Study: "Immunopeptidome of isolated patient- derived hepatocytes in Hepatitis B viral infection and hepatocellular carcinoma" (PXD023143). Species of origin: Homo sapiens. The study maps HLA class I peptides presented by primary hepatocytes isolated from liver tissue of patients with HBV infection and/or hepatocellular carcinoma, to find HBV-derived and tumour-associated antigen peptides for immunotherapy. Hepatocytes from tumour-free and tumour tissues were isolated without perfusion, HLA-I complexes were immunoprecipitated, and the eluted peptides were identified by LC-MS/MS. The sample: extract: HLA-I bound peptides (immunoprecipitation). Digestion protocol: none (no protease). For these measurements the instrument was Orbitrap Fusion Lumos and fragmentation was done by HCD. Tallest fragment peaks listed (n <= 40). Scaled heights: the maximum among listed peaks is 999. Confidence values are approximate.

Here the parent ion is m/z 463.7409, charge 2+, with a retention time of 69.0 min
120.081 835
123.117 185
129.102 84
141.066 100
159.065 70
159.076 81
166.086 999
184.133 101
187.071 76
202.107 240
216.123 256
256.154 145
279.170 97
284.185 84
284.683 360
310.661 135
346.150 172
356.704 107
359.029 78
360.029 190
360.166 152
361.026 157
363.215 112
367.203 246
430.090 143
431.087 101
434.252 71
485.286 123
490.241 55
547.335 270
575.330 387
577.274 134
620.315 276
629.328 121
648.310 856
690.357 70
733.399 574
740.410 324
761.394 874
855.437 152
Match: ADFRSALF
Confidence in the match: near certain
Monoisotopic mass: 925.4658 Da | Explained intensity: 60% | Cleavages seen: 6 of 7 | Species: Homo sapiens | Order not shown by the fragments: F3-R4
Annotated peaks:
166.086: y1
279.170: y2
740.410: y6
855.437: y7
187.071: b2
490.241: b4
577.274: b5
648.310: b6
761.394: b7
575.330: y5-H2O
159.076: a2
620.315: a6
733.399: a7
120.081: Imm-F